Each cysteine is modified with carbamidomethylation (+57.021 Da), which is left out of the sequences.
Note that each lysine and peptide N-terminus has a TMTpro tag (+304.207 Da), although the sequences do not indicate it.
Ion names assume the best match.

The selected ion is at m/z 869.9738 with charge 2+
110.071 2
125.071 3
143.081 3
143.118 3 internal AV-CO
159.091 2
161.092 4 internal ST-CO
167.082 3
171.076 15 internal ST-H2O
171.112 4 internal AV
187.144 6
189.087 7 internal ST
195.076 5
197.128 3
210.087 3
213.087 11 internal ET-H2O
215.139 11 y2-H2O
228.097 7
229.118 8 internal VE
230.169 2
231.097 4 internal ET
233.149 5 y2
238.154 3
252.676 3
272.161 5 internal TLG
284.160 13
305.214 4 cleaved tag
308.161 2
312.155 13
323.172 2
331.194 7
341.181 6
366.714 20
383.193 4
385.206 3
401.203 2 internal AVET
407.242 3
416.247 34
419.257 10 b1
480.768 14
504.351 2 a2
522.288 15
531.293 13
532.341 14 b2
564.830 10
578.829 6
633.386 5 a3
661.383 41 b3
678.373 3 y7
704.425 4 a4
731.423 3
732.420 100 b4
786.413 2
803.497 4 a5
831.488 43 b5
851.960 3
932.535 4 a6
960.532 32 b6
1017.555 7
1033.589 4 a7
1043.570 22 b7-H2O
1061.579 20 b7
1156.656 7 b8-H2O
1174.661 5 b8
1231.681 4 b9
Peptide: NLEAVETLGSTSTI
Estimated probability: 0.99
Elemental formula: C68[13C]7H128N16[15N]2O28
Theoretical neutral mass: 1737.9321 Da
Precursor mass error: +0.5 ppm
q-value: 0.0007
Precursor neutral mass: 1737.933 Da
Specificity: one end was not made by the enzyme
Order taken from the database: S10-S12, T13-I14

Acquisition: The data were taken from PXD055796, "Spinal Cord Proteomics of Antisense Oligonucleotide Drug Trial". The sample material stems from Homo sapiens. Conditions of this sample: run type: fraction series; material: spinal cord tissue; extract: high-pH reversed-phase peptide fraction; fraction: 62. The protein sample was treated with trypsin for digestion. Instrument: Orbitrap Astral (fragmentation by HCD).